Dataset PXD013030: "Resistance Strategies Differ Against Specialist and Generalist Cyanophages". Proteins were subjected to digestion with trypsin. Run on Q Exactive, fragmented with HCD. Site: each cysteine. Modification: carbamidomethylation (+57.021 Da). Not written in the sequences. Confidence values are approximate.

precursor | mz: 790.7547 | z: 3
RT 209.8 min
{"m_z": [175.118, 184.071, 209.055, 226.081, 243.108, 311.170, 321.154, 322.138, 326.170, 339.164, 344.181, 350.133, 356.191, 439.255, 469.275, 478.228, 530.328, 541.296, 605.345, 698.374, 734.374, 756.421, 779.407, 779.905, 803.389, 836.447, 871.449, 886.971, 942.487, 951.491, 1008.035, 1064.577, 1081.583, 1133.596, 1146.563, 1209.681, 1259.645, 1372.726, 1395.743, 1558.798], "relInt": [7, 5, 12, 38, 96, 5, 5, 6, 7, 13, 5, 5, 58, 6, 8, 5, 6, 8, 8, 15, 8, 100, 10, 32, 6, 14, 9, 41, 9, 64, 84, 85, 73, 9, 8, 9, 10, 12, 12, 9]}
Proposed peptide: NQLLETIYGEKPLDPEEIIR (99%)
Monoisotopic mass: 2369.2478 Da | Precursor mass error: -2.3 ppm | Intensity explained: 89% | Observed mass: 2369.242 Da | Order not shown by the fragments: N1-Q2, G9-E10, P12-L13, P15-E16, E17-I19
Peaks accounted for: {"175.12": "y1", "226.08": "b2-NH3", "243.11": "b2", "326.17": "int. PLD", "339.16": "b3-NH3", "344.18": "int. LET", "350.13": "int. YGE", "356.19": "b3", "469.28": "b4", "478.23": "int. YGEK", "530.33": "y4", "541.30": "y9++", "605.35": "y10++", "698.37": "y12++", "756.42": "y6", "779.91": "y13++", "836.45": "y14++", "871.45": "y7", "886.97": "y15++", "942.49": "y16-H2O++", "951.49": "y16++", "1008.04": "y17++", "1064.58": "y18++", "1081.58": "y9", "1209.68": "y10", "1395.74": "y12", "1558.80": "y13"}